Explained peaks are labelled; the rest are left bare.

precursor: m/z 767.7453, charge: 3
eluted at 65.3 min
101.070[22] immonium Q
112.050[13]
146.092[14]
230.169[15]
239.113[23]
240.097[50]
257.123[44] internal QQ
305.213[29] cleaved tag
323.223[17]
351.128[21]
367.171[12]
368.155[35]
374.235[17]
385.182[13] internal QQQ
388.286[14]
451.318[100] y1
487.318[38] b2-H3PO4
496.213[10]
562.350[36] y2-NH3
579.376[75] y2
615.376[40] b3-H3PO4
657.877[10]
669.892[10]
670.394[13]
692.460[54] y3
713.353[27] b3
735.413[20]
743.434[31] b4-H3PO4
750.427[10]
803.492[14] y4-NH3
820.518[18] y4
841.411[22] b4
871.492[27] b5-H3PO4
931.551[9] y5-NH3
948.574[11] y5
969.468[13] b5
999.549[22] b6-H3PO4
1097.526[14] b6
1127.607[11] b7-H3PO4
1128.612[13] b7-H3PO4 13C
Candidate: [TMTpro]-S[Phospho]LQQQQQQQQLQK[TMTpro] 99%
Modified residues: a TMTpro tag on the N-terminus, phosphorylation on S1 and a TMTpro tag on K13 | Chemical formula: C82[13C]14H164N25[15N]4O33P | Calculated monoisotopic mass: 2300.2135 Da | Precursor mass error: +0.2 ppm | Share of listed intensity explained: 69% | Backbone bonds with an ion: 9 of 12

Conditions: The sample: fraction: 1. The proteins underwent trypsin digestion. Fragmentation = HCD.